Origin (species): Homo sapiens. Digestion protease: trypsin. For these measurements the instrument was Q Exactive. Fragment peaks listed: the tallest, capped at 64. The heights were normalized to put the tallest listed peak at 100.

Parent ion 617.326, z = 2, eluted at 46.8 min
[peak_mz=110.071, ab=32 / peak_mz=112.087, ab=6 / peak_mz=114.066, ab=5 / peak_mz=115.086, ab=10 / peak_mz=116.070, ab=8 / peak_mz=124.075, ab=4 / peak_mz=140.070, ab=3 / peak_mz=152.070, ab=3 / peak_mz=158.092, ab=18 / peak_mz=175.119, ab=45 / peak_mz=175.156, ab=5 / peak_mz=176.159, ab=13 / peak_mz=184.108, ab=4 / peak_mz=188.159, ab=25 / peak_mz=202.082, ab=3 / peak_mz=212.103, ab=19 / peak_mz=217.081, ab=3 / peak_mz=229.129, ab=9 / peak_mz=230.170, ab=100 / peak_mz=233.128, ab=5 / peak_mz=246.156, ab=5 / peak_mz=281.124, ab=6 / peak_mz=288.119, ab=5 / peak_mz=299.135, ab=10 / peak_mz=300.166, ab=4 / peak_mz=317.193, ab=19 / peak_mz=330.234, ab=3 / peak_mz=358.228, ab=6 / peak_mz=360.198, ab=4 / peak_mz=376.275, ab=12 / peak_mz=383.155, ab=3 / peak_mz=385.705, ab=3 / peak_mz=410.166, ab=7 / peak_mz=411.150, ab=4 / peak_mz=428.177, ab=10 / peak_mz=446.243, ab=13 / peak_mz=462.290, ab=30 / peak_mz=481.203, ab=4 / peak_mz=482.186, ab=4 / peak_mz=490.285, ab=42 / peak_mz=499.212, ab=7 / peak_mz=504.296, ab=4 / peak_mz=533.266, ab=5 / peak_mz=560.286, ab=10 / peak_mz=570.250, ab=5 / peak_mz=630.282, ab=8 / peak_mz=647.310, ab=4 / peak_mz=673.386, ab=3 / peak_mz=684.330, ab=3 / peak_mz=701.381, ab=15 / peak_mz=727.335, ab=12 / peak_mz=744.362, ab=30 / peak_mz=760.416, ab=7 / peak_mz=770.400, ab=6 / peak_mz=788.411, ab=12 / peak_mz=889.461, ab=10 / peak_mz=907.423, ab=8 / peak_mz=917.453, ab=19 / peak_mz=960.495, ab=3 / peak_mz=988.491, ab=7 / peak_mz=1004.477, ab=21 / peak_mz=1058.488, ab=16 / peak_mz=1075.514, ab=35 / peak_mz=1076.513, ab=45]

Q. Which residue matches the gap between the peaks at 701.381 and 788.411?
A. Delta = 87.030; match: serine (S) (residue mass 87.032).

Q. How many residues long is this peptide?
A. Peptide length = 9 residues.

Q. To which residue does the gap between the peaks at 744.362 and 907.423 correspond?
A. The separation is 163.061, consistent with tyrosine (Y) at residue mass 163.063.

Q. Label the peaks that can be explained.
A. 175.119: y_1 +R, 246.156: y_2 +A, 317.193: y_3 +A, 533.266: y_5 +SE, 647.310: y_6 +N, 744.362: y_7 +P, 907.423: y_8 +Y, 490.285: b_2 +(tmt)-PY, 701.381: b_4 +PN, 788.411: b_5 +S, 917.453: b_6 +E, 988.491: b_7 +A, 158.092: y_1-NH3, 229.129: y_2-NH3, 300.166: y_3-NH3, 630.282: y_6-NH3, 727.335: y_7-NH3, 770.400: b_5-H2O, 462.290: a_2, 673.386: a_4, 760.416: a_5, 889.461: a_6, 960.495: a_7, 281.124: int. PNS-H2O, 288.119: int. SEA, 299.135: int. PNS, 428.177: int. PNSE, 499.212: int. PNSEA, 570.250: int. PNSEAA, 112.087: immonium R-NH3, 230.170: tag ion

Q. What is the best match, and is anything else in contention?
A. (tmt)-PYPNSEAAR
Confidence: 99%
Competing matches: none